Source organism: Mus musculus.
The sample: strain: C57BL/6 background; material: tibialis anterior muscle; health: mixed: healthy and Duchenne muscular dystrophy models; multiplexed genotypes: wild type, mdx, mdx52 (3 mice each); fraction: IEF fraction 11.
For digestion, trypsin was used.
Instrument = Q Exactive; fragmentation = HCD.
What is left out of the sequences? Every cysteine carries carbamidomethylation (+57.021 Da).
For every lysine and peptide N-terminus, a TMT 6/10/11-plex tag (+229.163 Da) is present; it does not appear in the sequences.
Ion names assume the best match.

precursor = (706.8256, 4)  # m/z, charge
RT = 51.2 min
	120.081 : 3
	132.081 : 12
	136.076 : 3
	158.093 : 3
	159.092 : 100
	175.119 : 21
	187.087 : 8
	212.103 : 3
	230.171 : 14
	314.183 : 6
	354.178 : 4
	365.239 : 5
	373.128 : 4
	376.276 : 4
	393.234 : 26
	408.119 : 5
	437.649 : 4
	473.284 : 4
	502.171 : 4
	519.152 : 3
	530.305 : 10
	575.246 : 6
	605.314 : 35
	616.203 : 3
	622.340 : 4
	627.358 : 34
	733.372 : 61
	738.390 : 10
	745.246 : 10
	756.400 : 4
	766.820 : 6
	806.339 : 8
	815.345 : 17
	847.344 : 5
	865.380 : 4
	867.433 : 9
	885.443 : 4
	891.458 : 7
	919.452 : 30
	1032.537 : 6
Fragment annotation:
y1 +R 175.119
y5 473.284
y6 +G 530.305
y7 +P 627.358
y7++ 314.183
y8 +E 756.400
y9 +E 885.443
y11++ +PE(+37.95) 575.246
y17++ 847.344
b1 +Y 393.234
b3 +PD 605.314
b4 +Q 733.372
b5 +W 919.452
b6 +I 1032.537
y1-NH3 158.093
y8-H2O 738.390
y9-H2O 867.433
y17-CH4SO++ 815.345
a1 365.239
a5 891.458
PGG internal 212.103
PGGAA internal 354.178
immonium Y 136.076
immonium W 159.092
whole tag 230.171
Assignment: YPDQWIVPGGGM(+15.99)EPEEEPGGAAVR plus a calcium ion in place of two protons (+37.947 Da), site not determined
Assignment confidence: uncertain, 45%
Alternatives: YPDQWIVP(+15.99)GGGMEPEEEPGGAAVR plus a calcium ion in place of two protons (+37.947 Da), site not determined - uncertain, 40%
The peaks do not settle the modification site.
Observed mass: 2823.273 Da